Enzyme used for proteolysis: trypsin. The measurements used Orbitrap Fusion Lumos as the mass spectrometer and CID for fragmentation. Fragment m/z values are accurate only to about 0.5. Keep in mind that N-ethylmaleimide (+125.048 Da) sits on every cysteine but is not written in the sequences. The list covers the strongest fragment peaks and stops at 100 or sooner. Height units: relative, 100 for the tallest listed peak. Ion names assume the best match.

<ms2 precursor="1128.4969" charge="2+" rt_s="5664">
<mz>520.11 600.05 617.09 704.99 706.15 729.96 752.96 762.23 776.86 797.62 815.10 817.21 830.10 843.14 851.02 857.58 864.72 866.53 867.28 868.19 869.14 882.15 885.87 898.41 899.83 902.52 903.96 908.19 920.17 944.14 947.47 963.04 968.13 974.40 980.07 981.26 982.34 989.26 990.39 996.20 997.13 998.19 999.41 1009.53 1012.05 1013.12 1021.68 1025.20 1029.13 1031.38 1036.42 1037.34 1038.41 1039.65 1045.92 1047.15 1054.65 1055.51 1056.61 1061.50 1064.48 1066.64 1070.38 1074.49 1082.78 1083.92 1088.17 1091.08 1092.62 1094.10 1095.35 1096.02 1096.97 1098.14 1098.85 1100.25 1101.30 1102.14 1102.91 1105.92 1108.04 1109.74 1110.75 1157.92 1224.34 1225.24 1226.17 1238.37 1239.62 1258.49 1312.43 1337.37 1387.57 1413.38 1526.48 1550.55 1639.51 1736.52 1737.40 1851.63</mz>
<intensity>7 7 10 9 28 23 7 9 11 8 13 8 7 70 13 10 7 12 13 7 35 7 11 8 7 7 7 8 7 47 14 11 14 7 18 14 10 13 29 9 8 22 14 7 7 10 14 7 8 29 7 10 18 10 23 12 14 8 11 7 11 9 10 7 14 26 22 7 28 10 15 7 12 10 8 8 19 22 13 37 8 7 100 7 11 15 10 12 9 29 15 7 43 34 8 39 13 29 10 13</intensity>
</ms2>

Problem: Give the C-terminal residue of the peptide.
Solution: Glutamate, symbol E.

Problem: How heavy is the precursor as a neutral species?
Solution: Evaluating 2 × (m/z − 1.00728) gives 2254.979 Da.

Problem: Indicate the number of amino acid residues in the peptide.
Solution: Residues: 18.

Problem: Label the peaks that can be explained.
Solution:
  520.11 y4
  706.15 y5 +W
  869.14 y6 +Y
  998.19 y7 +E
  1225.24 y9 +VQ
  1312.43 y10 +S
  1413.38 y11 +T
  1526.48 y12 +I
  1639.51 y13 +L
  617.09 b5
  729.96 b6 +L
  843.14 b7 +I
  944.14 b8 +T
  1031.38 b9 +S
  1258.49 b11 +VQ
  1387.57 b12 +E
  1550.55 b13 +Y
  1736.52 b14 +W
  1851.63 b15 +D
  600.05 b5-NH3
  815.10 a7
  1226.17 y9 iso1
  1737.40 b14 iso1

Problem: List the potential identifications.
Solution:
* SDREELITSVQEYWDEQE | firm, 99%

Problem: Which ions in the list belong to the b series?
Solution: b5, b6, b7, b8, b9, b11, b12, b13, b14 and b15.

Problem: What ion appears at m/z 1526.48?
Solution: m/z 1526.48 corresponds to y12, i.e. the last 12 residues (ITSVQEYWDEQE), charge 1+.